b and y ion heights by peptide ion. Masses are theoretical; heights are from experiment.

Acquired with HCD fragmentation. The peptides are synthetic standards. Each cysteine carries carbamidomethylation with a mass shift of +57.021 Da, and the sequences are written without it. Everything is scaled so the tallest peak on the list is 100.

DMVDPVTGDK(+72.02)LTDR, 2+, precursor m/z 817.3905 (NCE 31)
175.1190 = 51 y1
247.0747 = 98 b2
346.1431 = 13 b3
391.1936 = 16 y3
489.2485 = 4 y8^2
504.2776 = 15 y4
565.7554 = 3 b10^2
587.3091 = 31 y10^2
694.3568 = 17 y12^2
704.3937 = 16 y5
730.3347 = 3 b13^2
759.8771 = 6 y13^2
819.4207 = 8 y6
876.4421 = 27 y7
977.4898 = 71 y8
1076.5582 = 9 y9
1173.6110 = 100 y10
1288.6379 = 14 y11
1387.7063 = 2 y12

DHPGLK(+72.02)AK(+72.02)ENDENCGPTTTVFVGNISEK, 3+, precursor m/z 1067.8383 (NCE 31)
147.1128 = 12 y1
204.0873 = 19 b4^2
253.0931 = 9 b2
276.1554 = 18 y2
324.1716 = 3 y6^2
350.1459 = 7 b3
363.1874 = 44 y3
476.2715 = 13 y4
520.2514 = 10 b5
590.3144 = 2 y5
647.3359 = 100 y6
648.3457 = 7 y12^2
696.8721 = 2 y13^2
720.3675 = 16 b6
725.3828 = 21 y14^2
746.4043 = 38 y7
791.4046 = 25 b7
893.4727 = 94 y8
905.3890 = 15 b15^2
991.5207 = 7 b8
992.5411 = 41 y9
1093.5887 = 64 y10
1120.5634 = 13 b9
1194.6365 = 30 y11
1234.6062 = 9 b10
1295.6842 = 2 y12
1349.6332 = 21 b11
1449.7584 = 16 y14
1478.6758 = 32 b12
1592.7188 = 19 b13
1809.7709 = 17 b15
1852.8745 = 2 y17

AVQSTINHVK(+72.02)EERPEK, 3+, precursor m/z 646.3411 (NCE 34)
147.1128 = 33 y1
171.1128 = 53 b2
276.1554 = 10 y2
299.1714 = 18 b3
373.2082 = 13 y3
529.3093 = 12 y4
612.3226 = 22 y9^2
658.3519 = 21 y5
669.3441 = 27 y10^2
725.8860 = 13 y11^2
776.4099 = 22 y12^2
787.3945 = 18 y6
819.9259 = 100 y13^2
883.9552 = 30 y14^2
987.5106 = 55 y7
1086.5790 = 41 y8
1223.6378 = 16 y9
1337.6808 = 18 y10

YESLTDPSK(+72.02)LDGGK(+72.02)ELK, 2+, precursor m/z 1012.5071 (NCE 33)
147.1128 = 15 y1
260.1969 = 16 y2
293.1132 = 100 b2
380.1452 = 80 b3
389.2395 = 9 y3
493.2293 = 5 b4
594.2770 = 7 b5
709.3039 = 10 b6
1093.5048 = 4 b9

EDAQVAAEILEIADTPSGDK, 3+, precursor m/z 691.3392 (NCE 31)
245.0768 = 11 b2
319.1612 = 5 y3
444.1725 = 22 b4
503.2460 = 100 y5
543.2409 = 5 b5
604.2937 = 17 y6
614.2780 = 6 b6
685.3151 = 60 b7
719.3206 = 17 y7
790.3577 = 48 y8
814.3577 = 65 b8
903.4418 = 42 y9
927.4418 = 37 b9
1032.4844 = 55 y10
1040.5259 = 5 b10
1145.5685 = 71 y11
1258.6525 = 18 y12

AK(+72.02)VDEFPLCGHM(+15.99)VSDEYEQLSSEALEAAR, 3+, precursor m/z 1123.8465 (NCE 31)
175.1190 = 18 y1
246.1561 = 6 y2
272.1605 = 100 b2
280.1635 = 2 y5^2
317.1932 = 15 y3
371.2289 = 52 b3
446.2358 = 24 y4
486.2558 = 12 b4
559.3198 = 17 y5
615.2985 = 20 b5
630.3569 = 16 y6
759.3995 = 23 y7
762.3668 = 10 b6
786.8629 = 1 b13^2
846.4316 = 31 y8
933.4636 = 46 y9
1022.4624 = 9 y18^2
1046.5476 = 14 y10
1119.5026 = 4 y20^2
1174.6062 = 19 y11
1189.5558 = 7 b10
1256.0599 = 1 y22^2
1303.6488 = 14 y12
1326.6147 = 1 b11
1466.7122 = 2 y13
1595.7548 = 4 y14
1710.7817 = 2 y15
1896.8822 = 8 y17

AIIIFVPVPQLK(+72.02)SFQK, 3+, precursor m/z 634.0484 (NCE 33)
147.1128 = 10 y1
185.1284 = 45 b2
275.1714 = 7 y2
298.2125 = 31 b3
355.1976 = 3 y5^2
411.2966 = 15 b4
422.2398 = 10 y3
509.2718 = 20 y4
524.2953 = 84 y8^2
558.3650 = 18 b5
622.3559 = 5 y10^2
657.4334 = 15 b6
709.3879 = 25 y5
822.4720 = 41 y6
950.5306 = 13 y7
1047.5834 = 100 y8
1146.6517 = 6 y9
1243.7045 = 34 y10
1342.7729 = 4 y11

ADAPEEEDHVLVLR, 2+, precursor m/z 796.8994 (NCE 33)
175.1190 = 49 y1
288.2030 = 23 y2
387.2714 = 14 y3
500.3555 = 18 y4
555.3011 = 12 y9^2
599.4239 = 18 y5
619.8224 = 13 y10^2
668.3488 = 100 y11^2
703.8674 = 25 y12^2
736.4828 = 41 y6
851.5098 = 21 y7
980.5524 = 22 y8
1109.5950 = 38 y9
1238.6376 = 28 y10
1335.6903 = 36 y11

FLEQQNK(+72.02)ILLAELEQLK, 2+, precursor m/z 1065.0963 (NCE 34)
147.1128 = 19 y1
260.1969 = 24 y2
261.1598 = 72 b2
388.2554 = 30 y3
390.2024 = 29 b3
517.2980 = 37 y4
518.2609 = 15 b4
630.3821 = 59 y5
646.3195 = 9 b5
759.4247 = 45 y6
760.3624 = 10 b6
830.4618 = 90 y7
943.5459 = 61 y8
960.4785 = 18 b7
1056.6299 = 100 y9
1073.5626 = 10 b8
1169.7140 = 67 y10
1369.8301 = 15 y11
1483.8730 = 24 y12
1611.9316 = 11 y13

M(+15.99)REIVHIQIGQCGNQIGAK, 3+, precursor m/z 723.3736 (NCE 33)
147.1128 = 85 y1
218.1499 = 28 y2
275.1714 = 100 y3
388.2554 = 45 y4
687.3784 = 56 y7
769.8820 = 17 b13^2
1032.4891 = 23 y10

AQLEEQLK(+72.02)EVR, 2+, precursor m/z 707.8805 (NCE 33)
175.1190 = 28 y1
200.1030 = 93 b2
274.1874 = 20 y2
313.1870 = 17 b3
403.2299 = 23 y3
442.2296 = 4 b4
571.2722 = 2 b5
603.3461 = 33 y4
716.4301 = 25 y5
844.4887 = 38 y6
973.5313 = 70 y7
1102.5739 = 85 y8
1215.6580 = 100 y9